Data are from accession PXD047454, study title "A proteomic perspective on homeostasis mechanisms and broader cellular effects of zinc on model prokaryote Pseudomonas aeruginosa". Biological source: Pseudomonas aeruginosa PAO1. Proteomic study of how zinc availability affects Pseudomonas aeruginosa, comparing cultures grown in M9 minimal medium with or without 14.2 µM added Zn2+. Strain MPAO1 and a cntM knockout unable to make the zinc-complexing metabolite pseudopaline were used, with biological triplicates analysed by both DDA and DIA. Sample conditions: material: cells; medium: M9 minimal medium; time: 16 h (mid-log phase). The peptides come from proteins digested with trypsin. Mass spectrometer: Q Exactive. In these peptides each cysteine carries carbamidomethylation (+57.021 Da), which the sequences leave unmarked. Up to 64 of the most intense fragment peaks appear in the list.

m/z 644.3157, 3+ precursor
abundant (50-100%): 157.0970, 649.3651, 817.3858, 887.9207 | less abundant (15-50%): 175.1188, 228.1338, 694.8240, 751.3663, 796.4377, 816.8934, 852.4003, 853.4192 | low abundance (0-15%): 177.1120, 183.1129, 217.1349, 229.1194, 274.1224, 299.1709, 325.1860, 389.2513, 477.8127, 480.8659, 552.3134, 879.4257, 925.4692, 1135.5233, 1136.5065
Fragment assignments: 175.1188 = y1 +R, 389.2513 = y3 +TI, 552.3134 = y4 +Y, 649.3651 = y5 +P, 325.1860 = y5^2, 796.4377 = y6 +F, 925.4692 = y7 +E, 694.8240 = y11^2, 751.3663 = y12^2 +L, 816.8934 = y13^2 +M, 852.4003 = y14^2 +A, 887.9207 = y15^2 +A, 157.0970 = b2 +GV, 228.1338 = b3 +A, 299.1709 = b4 +A, 274.1224 = int. AAM
Plausible peptides:
- GVAAMLPTQDEFPYTIR and a sodium ion in place of a proton (+21.982 Da), position not fixed by the fragments [90%]
Protein match: Polyribonucleotide nucleotidyltransferase (pnp, Q9HV59); Observed mass: 1929.925 Da